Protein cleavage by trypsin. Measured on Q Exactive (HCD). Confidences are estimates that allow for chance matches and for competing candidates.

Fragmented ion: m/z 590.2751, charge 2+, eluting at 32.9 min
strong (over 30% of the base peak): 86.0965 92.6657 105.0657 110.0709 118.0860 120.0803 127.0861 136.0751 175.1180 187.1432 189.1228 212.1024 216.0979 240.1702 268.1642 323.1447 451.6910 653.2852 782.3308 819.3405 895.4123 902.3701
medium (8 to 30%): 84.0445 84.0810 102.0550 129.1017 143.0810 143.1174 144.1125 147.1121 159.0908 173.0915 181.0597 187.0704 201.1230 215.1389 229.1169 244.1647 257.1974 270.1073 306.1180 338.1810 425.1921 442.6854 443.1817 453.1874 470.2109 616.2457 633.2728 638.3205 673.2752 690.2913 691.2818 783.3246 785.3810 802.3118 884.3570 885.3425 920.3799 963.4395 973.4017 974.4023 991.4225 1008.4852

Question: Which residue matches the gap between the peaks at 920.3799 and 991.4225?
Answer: Delta = 71.0426; match: alanine (A) (residue mass 71.0371).

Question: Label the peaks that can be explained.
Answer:
84.0445: immonium E-H2O
102.0550: immonium E
110.0709: immonium H
118.0860: y1
120.0803: immonium F
136.0751: immonium Y
189.1228: y2
306.1180: b3-NH3
323.1447: b3
451.6910: b8-H2O++
453.1874: b4-NH3
470.2109: b4
616.2457: b5-NH3
633.2728: b5
673.2752: b6-NH3
690.2913: b6
802.3118: b7-NH3
819.3405: b7
902.3701: b8-H2O
920.3799: b8
973.4017: b9-H2O
974.4023: b9-NH3
991.4225: b9

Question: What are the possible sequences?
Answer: QGHFYGETAAV
Posterior probability: 99%

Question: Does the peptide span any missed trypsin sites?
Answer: No.

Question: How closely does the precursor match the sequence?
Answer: theoretical_mz=590.2751; error=0.0 ppm.

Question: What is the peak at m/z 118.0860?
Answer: Peak at m/z 118.0860, assigned y1: the last residue (V), charge 1+.

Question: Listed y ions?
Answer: y1 and y2.